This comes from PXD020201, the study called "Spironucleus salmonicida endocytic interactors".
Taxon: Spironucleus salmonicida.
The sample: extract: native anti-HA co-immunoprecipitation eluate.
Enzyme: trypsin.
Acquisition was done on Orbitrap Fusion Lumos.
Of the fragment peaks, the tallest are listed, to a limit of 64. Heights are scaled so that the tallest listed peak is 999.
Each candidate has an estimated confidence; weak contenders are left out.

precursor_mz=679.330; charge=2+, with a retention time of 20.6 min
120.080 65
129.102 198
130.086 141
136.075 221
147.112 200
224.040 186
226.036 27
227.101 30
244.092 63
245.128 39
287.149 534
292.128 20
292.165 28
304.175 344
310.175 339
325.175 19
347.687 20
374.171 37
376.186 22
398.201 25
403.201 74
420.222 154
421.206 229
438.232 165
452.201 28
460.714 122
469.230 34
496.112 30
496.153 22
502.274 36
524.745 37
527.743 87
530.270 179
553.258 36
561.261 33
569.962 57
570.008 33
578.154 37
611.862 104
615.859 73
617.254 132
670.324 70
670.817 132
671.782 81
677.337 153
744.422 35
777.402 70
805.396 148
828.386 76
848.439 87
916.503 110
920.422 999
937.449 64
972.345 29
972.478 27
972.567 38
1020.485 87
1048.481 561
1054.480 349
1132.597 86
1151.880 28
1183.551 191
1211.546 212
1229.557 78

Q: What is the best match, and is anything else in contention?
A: FRPEFQDQYK - very strong

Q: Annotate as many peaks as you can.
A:
m/z 120.080: imm F
m/z 129.102: y1-H2O
m/z 130.086: y1-NH3
m/z 136.075: imm Y
m/z 147.112: y1
m/z 227.101: internal PE
m/z 244.092: internal QD
m/z 287.149: b2-NH3
m/z 292.128: internal QY
m/z 292.165: y2-H2O
m/z 304.175: b2
m/z 310.175: y2
m/z 374.171: internal PEF
m/z 403.201: b6^2+
m/z 420.222: y3-H2O
m/z 421.206: y3-NH3
m/z 438.232: y3
m/z 452.201: b7-NH3^2+
m/z 460.714: b7^2+
m/z 502.274: a4
m/z 524.745: b8^2+
m/z 527.743: y8^2+
m/z 530.270: b4
m/z 553.258: y4
m/z 617.254: internal PEFQD
m/z 670.324: precursor-H2O^2+
m/z 670.817: precursor-NH3^2+
m/z 677.337: b5
m/z 777.402: a6
m/z 805.396: b6
m/z 828.386: y6
m/z 920.422: b7
m/z 1020.485: a8
m/z 1048.481: b8
m/z 1054.480: y8
m/z 1183.551: a9
m/z 1211.546: b9

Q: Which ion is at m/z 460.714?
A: m/z 460.714 is assigned as b7^2+, that is, the first 7 residues (FRPEFQD), charge 2+.

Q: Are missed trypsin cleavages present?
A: Count: 0.

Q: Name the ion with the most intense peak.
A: The ion observed at m/z 920.422 is b7. It represents the first 7 residues (FRPEFQD), charge 1+.

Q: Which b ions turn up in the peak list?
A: b2, b4, b5, b6, b7, b8 and b9.